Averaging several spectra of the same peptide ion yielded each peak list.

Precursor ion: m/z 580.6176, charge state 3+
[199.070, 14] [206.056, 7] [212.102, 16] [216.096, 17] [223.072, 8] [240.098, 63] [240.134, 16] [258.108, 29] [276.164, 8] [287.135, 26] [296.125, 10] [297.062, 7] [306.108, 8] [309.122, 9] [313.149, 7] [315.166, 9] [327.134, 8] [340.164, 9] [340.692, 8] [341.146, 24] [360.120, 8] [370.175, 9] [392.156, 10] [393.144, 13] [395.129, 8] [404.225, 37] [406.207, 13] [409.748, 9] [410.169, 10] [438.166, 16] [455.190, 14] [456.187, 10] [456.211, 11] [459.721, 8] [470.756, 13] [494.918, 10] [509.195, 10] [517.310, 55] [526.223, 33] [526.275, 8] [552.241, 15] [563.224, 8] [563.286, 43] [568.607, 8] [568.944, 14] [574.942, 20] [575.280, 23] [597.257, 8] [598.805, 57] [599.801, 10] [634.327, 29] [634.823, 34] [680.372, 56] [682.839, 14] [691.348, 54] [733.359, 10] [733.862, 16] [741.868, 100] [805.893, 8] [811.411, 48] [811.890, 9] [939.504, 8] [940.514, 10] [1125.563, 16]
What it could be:
1. EQTNAAGEKMYIQTR [0.99]
Monoisotopic mass: 1738.8308 Da
Explained intensity: 75%
Cleavages seen: 12 of 14
Residues the ladder does not order: G7-E8, T14-R15
Interpreted peaks: y2 at 276.164 | y3 at 404.225 | y4 at 517.310 | y5 at 680.372 | y5++ at 340.692 | y6 at 811.411 | y6++ at 406.207 | y7 at 939.504 | y9 at 1125.563 | y9++ at 563.286 | y10++ at 598.805 | y11++ at 634.327 | y12++ at 691.348 | y13++ at 741.868 | y13+++ at 494.918 | y14++ at 805.893 | b2 at 258.108 | y8-NH3++ at 526.275 | y12-NH3++ at 682.839 | y13-NH3++ at 733.359 | b2-H2O at 240.098 | b3-H2O at 341.146 | b4-H2O at 455.190 | b5-H2O at 526.223 | b6-H2O at 597.257 | b9-H2O++ at 456.211 | parent-NH3+++ at 574.942 | internal TN at 216.096 | internal TNA at 287.135 | internal GEK at 315.166 | internal EKMY at 552.241 | parent-NH3+++ iso1 at 575.280 | y11++ iso1 at 634.823 | y13-NH3++ iso1 at 733.862

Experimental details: In terms of species, the sample is from Zea mays. Fragmented by CID.